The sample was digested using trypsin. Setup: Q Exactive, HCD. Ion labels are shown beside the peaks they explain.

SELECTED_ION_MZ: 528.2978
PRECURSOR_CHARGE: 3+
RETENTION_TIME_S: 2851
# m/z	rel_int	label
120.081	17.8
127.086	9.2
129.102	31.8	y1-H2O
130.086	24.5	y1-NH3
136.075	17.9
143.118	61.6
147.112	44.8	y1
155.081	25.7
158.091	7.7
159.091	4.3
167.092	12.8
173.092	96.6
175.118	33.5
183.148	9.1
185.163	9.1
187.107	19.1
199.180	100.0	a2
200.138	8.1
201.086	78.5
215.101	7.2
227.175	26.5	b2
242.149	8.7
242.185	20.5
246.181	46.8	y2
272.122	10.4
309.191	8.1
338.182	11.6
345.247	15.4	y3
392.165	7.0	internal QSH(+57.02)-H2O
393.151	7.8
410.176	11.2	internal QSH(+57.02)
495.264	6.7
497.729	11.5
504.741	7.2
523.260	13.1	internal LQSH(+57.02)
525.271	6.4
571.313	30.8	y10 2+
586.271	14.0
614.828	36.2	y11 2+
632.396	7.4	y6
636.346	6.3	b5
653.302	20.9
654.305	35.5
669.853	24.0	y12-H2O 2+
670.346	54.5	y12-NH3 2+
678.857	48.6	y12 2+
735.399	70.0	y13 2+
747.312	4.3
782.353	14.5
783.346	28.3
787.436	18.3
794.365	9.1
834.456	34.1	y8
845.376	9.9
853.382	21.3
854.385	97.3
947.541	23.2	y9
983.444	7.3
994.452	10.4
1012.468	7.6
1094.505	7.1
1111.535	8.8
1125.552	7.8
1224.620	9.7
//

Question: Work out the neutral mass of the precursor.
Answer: 1581.872 Da, which is the difference m/z − 1.00728 multiplied by 3.

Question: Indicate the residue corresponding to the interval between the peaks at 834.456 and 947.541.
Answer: Gap: 113.085 | Match: leucine or isoleucine (L/I) | Residue mass: 113.084

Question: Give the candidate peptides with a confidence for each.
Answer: ILQSH(+57.02)ISDTSVVVK (high, 90%)

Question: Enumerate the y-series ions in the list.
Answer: y1, y2, y3, y6, y8, y9, y10, y11, y12 and y13.

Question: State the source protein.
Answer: Keratin, type II cuticular Hb3 (KRT83, P78385), residues 254 to 267 (other genes whose proteins hold it: 1).

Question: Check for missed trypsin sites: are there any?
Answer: It has none.